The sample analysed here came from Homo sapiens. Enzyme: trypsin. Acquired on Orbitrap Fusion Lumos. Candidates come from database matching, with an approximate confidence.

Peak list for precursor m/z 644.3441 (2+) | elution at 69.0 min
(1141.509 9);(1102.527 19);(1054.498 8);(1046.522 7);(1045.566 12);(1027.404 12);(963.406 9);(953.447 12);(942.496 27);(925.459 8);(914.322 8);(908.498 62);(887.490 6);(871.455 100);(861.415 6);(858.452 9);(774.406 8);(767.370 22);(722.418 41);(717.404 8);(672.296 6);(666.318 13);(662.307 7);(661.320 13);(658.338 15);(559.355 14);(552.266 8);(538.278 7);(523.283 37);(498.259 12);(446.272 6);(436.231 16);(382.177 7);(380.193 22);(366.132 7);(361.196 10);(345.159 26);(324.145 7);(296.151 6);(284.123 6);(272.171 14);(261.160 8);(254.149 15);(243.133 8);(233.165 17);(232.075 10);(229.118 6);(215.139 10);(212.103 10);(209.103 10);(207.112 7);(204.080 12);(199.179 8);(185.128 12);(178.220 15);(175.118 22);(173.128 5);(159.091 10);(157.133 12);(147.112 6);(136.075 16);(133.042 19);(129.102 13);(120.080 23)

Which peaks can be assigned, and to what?
136.075: Imm-Y | 159.091: Imm-W | 175.118: y1 | 215.139: a2 | 243.133: b2 | 380.193: b3 | 446.272: y4 | 523.283: y8++ | 559.355: y5 | 722.418: y6 | 908.498: y7 | 925.459: b7-H2O | 1045.566: y8

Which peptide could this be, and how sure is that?
1. LEHWYITGLR 0.99

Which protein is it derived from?
Intermembrane lipid transfer protein VPS13C (VPS13C, Q709C8), residues 579 to 588.